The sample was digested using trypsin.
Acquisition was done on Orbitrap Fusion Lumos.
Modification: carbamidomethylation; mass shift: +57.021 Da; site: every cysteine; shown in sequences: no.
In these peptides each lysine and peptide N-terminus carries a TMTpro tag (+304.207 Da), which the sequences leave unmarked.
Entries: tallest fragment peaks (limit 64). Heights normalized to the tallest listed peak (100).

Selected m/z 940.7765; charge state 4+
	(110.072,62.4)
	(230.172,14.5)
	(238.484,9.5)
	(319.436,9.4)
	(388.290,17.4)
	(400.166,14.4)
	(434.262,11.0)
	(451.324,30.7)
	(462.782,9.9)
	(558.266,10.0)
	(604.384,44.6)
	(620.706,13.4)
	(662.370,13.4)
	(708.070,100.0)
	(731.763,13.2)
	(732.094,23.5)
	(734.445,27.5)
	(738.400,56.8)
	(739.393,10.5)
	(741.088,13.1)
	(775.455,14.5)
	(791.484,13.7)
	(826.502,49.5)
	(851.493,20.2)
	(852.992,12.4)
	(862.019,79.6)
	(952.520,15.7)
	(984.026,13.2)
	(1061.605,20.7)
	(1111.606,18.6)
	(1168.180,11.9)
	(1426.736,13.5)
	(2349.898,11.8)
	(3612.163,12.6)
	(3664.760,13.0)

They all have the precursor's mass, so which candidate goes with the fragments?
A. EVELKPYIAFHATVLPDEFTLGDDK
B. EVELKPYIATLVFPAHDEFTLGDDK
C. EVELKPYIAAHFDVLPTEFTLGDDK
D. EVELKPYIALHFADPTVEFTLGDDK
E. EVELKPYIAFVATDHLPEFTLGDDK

C, that is, EVELKPYIAAHFDVLPTEFTLGDDK.

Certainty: very strong, 99%
Annotated peaks:
110.07	Imm-H
400.17	internal-HFD
434.26	b1
451.32	y1
604.38	b5^2
620.71	b11^3
662.37	b3
708.07	b13^3
734.45	b7^2
738.40	y4
741.09	b14^3
775.46	b4
826.50	b9^2
851.49	y5
862.02	b10^2
952.52	y6
1061.61	b13^2
1426.74	y10